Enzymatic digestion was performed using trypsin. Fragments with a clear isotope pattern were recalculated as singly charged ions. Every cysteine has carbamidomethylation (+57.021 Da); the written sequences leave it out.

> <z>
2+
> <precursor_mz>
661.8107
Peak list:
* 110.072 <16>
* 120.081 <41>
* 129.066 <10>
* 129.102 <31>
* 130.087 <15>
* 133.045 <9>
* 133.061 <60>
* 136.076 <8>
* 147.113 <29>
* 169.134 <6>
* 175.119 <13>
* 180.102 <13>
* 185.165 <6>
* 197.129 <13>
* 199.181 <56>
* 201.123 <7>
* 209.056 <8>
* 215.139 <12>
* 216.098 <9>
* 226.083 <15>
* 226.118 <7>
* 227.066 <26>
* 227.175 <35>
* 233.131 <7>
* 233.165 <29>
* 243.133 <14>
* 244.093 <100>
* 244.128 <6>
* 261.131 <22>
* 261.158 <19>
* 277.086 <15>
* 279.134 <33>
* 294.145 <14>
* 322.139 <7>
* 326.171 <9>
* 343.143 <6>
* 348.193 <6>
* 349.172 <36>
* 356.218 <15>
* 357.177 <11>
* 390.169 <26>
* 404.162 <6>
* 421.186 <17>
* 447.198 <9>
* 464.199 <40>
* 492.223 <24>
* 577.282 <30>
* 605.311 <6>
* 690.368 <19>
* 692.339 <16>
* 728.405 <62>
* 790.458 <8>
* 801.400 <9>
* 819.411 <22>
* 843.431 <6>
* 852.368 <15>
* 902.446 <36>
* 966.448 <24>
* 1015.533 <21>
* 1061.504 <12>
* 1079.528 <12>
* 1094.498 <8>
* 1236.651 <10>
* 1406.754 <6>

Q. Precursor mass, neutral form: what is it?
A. That works out to 1321.607 Da: (m/z − 1.00728) × 2.

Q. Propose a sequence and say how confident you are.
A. DQIM(ox)EIIDSDK, 99%

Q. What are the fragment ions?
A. 129.102: y1-H2O, 130.087: y1-NH3, 147.113: y1, 216.098: a2, 226.083: b2-H2O, 227.066: b2-NH3, 244.093: b2, 244.128: y2-H2O, 349.172: y3, 356.218: internal-EII, 357.177: b3, 390.169: internal-IM(ox)E, 464.199: y4, 577.282: y5, 690.368: y6, 801.400: y7-H2O, 819.411: y7, 902.446: y8-CH4SO, 966.448: y8, 1015.533: y9-CH4SO, 1079.528: y9

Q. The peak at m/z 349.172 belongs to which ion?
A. The signal at m/z 349.172 corresponds to y3, namely the last 3 residues (SDK), charge 1+.

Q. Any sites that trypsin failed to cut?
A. No missed sites.